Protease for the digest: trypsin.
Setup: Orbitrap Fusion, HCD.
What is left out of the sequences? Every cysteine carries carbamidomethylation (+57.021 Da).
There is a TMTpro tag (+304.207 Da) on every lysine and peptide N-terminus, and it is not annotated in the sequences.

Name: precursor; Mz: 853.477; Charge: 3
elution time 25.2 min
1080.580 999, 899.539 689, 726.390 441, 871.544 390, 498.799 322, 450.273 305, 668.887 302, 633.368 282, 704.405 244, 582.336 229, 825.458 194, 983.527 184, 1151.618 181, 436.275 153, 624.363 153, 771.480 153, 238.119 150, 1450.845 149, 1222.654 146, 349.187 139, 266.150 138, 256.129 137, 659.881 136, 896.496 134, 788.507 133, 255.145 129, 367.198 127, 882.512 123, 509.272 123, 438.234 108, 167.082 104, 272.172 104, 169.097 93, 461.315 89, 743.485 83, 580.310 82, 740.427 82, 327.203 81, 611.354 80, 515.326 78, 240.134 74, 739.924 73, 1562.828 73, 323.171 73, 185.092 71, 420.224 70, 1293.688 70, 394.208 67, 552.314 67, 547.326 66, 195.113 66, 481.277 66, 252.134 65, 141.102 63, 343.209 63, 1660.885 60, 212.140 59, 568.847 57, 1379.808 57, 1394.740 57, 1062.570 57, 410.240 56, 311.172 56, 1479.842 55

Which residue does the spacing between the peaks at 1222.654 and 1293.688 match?
A difference of 71.034 is observed; it matches alanine (A), residue mass 71.037.

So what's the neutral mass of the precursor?
Result 2557.409 Da; calc: (m/z − 1.00728) × 3.

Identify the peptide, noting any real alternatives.
RAPAAQPPATAAAPSAVGSPAAAPR
Probability correct: 0.99

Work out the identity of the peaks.
y2+ (272.172); y3+ (343.209); y6+ (582.336); y8+ (726.390); y9+ (825.458); y10+ (896.496); y11+ (983.527); y12+ (1080.580); y13+ (1151.618); y14+ (1222.654); y15+ (1293.688); y16+ (1394.740); y18+ (1562.828); b1+ (461.315); b5+ (771.480); b6+ (899.539); b6++ (450.273); b7++ (498.799); b8++ (547.326); b10++ (633.368); b11++ (668.887); b12++ (704.405); b13++ (739.924); y2-NH3+ (255.145); y12-H2O+ (1062.570); b2-NH3+ (515.326); b6-NH3+ (882.512); b10-H2O++ (624.363); b11-H2O++ (659.881); a5+ (743.485); a6+ (871.544); internal AP-CO (141.102); internal PS-H2O (167.082); internal AP (169.097); internal PS (185.092); internal PP (195.113); internal APS-H2O (238.119); internal APA (240.134); internal APS (256.129); internal PPA (266.150); internal APAA (311.172); internal QPP (323.171); internal PPAT (367.198); internal AQPP (394.208); internal PPATA (438.234); internal PPATAA (509.272); b13++ 13C (740.427)

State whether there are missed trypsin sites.
1 in total, after R1.

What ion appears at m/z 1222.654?
Peak at m/z 1222.654, assigned y14+: the last 14 residues (AAPSAVGSPAAAPR), charge 1+.

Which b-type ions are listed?
b1, b5, b6, b7, b8, b10, b11, b12 and b13.

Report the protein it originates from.
RCG21454 (Zbed5, A6J0P3), residues 28 to 52; the same sequence is also encoded elsewhere (other genes: 2).